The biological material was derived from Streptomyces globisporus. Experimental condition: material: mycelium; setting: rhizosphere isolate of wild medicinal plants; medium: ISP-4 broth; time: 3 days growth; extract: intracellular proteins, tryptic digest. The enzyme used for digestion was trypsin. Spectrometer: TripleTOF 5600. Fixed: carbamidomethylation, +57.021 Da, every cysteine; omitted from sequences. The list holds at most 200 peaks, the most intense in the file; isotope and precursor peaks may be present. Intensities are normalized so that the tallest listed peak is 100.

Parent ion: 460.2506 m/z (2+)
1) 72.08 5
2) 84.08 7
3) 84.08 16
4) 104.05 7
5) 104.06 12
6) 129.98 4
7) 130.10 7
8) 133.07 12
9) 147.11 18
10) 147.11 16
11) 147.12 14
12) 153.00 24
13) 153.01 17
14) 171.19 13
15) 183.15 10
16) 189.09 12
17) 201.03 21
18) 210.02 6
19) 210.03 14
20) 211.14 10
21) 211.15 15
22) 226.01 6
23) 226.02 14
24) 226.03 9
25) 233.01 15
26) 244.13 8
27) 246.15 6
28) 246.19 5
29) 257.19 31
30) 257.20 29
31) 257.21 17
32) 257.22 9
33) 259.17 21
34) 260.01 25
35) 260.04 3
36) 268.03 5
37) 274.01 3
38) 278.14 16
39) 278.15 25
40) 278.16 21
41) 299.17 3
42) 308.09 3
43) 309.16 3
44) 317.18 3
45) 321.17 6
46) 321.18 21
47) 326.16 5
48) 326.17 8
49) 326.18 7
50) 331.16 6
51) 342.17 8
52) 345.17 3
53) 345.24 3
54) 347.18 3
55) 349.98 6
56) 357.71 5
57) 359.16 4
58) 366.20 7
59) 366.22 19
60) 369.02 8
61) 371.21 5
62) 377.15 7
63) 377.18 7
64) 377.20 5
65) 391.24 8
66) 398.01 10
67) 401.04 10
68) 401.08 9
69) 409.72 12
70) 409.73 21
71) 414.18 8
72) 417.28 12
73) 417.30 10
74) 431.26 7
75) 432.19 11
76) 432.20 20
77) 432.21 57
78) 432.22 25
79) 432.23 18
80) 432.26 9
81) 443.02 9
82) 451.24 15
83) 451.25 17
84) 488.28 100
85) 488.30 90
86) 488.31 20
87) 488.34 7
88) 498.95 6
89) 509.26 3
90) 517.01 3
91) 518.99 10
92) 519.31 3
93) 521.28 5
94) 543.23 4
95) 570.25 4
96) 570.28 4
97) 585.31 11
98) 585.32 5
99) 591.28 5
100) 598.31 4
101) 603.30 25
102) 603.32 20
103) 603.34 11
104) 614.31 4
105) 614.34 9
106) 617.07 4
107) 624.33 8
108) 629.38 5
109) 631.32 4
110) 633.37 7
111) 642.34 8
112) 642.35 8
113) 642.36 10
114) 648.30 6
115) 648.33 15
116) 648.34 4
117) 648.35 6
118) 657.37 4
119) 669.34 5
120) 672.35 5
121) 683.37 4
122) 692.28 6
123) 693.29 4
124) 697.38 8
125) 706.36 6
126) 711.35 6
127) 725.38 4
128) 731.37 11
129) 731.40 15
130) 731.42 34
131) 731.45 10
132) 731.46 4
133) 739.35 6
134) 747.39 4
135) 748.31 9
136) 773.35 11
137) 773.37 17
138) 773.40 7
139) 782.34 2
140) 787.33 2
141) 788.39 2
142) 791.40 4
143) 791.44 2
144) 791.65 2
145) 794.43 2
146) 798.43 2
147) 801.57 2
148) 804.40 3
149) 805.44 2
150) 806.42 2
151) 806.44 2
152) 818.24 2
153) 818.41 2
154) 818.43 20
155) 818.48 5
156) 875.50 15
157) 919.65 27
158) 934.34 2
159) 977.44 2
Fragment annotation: 147.11 -> y1 | 278.15 -> y2 | 391.24 -> y3 | 488.30 -> y4 | 603.32 -> y5 | 731.42 -> y6 | 366.20 -> y6^2 | 818.43 -> y7 | 409.73 -> y7^2 | 189.09 -> b2 | 317.18 -> b3 | 432.21 -> b4 | 642.35 -> b6 | 773.37 -> b7 | 585.31 -> y5-H2O | 299.17 -> b3-H2O | 624.33 -> b6-H2O | 451.24 -> prec-H2O^2 | 326.17 -> DPL internal | 331.16 -> SKD internal | 84.08 -> imm K-NH3 | 104.05 -> imm M
Leading candidate: TSKDPLMK
Posterior probability: 0.99
Alternatives: none
Chemical formula: C39H70N10O13S
Calculated mass: 918.4845 Da
Precursor mass error: +2.4 ppm
Share of listed intensity explained: 24%
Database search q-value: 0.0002
Measured neutral mass: 918.487 Da
Order not shown by the fragments: none